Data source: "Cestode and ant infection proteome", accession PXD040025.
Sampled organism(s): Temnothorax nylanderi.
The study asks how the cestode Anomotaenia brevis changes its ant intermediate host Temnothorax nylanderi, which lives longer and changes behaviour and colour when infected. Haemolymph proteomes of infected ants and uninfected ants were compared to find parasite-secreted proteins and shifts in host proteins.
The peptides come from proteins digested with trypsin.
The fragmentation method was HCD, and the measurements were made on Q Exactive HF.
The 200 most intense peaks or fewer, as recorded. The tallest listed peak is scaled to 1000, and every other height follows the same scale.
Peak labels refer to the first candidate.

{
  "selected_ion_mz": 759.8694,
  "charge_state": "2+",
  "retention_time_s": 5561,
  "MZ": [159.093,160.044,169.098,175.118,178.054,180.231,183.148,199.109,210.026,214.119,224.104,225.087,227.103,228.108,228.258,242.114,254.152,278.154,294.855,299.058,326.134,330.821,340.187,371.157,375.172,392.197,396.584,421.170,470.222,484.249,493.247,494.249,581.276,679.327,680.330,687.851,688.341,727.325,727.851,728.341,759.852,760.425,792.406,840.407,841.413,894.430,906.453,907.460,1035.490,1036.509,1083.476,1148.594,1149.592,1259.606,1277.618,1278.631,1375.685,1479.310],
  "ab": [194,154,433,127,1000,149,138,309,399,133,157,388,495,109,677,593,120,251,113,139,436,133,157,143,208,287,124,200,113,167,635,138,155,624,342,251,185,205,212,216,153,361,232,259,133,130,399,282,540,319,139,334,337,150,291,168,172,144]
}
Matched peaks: y2 at 278.154, y3 at 392.197, y4 at 493.247, y5 at 679.327, y6 at 792.406, y7 at 906.453, y8 at 1035.490, y9 at 1148.594, y10 at 1277.618, y11++ at 687.851, b2 at 242.114, b3 at 371.157, b4 at 484.249, b6 at 727.325, b7 at 840.407, y3-NH3 at 375.172, y10-H2O at 1259.606, b2-H2O at 224.104, a2 at 214.119, PE-CO internal at 199.109, PE internal at 227.103, PEL internal at 340.187, imm W at 159.093, PE internal isotope at 228.108, y4 isotope at 494.249, y5 isotope at 680.330, b7 isotope at 841.413, y7 isotope at 907.460, y9 isotope at 1149.592, y10 isotope at 1278.631
Best match: [Carbamidomethyl]-SPELENLWTNMK [very likely, 90%]
Precursor error: +3.8 ppm
Cleavages seen: 10 of 11
Measured neutral mass: 1517.724 Da
Residues whose order the peaks leave open: M11-K12